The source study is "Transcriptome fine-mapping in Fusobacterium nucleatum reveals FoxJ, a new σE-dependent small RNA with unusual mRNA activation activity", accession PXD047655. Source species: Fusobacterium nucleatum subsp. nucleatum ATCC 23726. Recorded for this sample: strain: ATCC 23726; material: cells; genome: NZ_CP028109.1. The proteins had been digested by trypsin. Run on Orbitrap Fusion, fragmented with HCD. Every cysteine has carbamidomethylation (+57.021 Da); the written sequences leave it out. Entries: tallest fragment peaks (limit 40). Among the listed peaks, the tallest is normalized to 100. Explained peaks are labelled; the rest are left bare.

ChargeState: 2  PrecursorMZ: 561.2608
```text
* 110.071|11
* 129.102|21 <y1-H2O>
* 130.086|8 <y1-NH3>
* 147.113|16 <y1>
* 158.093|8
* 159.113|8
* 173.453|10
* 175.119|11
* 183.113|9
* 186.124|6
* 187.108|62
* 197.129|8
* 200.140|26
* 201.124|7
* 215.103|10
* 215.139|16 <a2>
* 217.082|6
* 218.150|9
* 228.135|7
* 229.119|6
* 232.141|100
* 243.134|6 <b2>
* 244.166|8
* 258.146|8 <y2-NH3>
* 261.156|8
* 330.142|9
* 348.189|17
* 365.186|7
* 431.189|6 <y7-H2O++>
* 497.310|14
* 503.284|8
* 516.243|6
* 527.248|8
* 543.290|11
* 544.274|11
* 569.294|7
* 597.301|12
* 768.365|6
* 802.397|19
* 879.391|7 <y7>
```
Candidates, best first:
1) LESEMEQQK (strong)
Mods: none | Chemical formula: C45H76N12O19S | Precursor mass error: +0.0 ppm | Matched intensity: 16% | Backbone bonds with an ion: 2 of 8 | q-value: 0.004 | Order taken from the database: L1-E2, S3-Q8